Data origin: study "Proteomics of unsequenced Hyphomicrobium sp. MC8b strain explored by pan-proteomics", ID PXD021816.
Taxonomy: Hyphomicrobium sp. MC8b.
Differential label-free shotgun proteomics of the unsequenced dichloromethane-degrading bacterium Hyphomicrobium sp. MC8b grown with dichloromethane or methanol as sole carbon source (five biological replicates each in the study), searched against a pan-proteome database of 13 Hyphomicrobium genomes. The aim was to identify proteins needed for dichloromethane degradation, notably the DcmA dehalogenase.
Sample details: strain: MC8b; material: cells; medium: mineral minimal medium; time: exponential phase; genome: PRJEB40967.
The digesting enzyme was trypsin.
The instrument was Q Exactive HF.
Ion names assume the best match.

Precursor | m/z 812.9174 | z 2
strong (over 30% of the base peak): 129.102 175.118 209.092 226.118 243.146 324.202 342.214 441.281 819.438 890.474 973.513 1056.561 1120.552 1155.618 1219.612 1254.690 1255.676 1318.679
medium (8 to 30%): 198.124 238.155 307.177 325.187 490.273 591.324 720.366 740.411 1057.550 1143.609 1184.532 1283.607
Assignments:
- 175.118: y1
- 490.273: y4
- 591.324: y5
- 720.366: y6
- 819.438: y7
- 890.474: y8
- 1184.532: y10
- 1283.607: y11
- 243.146: b2
- 342.214: b3
- 441.281: b4
- 973.513: y9-CH4SO
- 1219.612: y11-CH4SO
- 1318.679: y12-CH4SO
- 226.118: b2-NH3
- 324.202: b3-H2O
- 325.187: b3-NH3
Peptide: NKVVM(+15.99)M(+15.99)AVETMIAR (secure)
Modifications: oxidation on M5 and oxidation on M6; Molecular formula: C67H121N19O21S3; Calculated monoisotopic mass: 1623.8147 Da; Mass error: +3.4 ppm; Bond coverage: 9 of 13; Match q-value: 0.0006; Protein: Acyl-CoA dehydrogenase domain-containing protein (HYPDE_23628, N0B796); Location: 460-473